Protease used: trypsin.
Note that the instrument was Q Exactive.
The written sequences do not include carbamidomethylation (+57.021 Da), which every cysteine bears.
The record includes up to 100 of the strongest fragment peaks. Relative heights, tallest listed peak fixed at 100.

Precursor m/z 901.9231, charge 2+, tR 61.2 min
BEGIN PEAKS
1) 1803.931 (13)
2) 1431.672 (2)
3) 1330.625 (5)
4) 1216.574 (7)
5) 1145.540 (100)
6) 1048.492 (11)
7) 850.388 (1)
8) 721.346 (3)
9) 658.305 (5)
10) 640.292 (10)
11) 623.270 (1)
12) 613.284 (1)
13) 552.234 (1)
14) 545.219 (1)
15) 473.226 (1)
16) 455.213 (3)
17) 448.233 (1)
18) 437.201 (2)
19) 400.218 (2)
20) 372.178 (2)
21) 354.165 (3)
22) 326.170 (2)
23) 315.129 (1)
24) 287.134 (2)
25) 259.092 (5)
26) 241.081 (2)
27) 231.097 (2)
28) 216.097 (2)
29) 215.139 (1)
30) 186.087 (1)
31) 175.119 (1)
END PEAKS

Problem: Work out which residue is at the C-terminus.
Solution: Arginine, i.e. R.

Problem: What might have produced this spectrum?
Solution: EELTNAPPTECLCLR - almost certain, 99%

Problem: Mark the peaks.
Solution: [(175.119, "y1 +R"), (448.233, "y3 +CL"), (721.346, "y5 +CL"), (850.388, "y6 +E"), (1048.492, "y8 +PT"), (1145.540, "y9 +P"), (1216.574, "y10 +A"), (1330.625, "y11 +N"), (1431.672, "y12 +T"), (259.092, "b2 +EE"), (372.178, "b3 +L"), (473.226, "b4 +T"), (658.305, "b6 +NA"), (241.081, "b2-H2O"), (354.165, "b3-H2O"), (455.213, "b4-H2O"), (640.292, "b6-H2O"), (231.097, "a2"), (186.087, "int NA"), (215.139, "int LT"), (216.097, "int TN"), (287.134, "int TNA"), (400.218, "int LTNA")]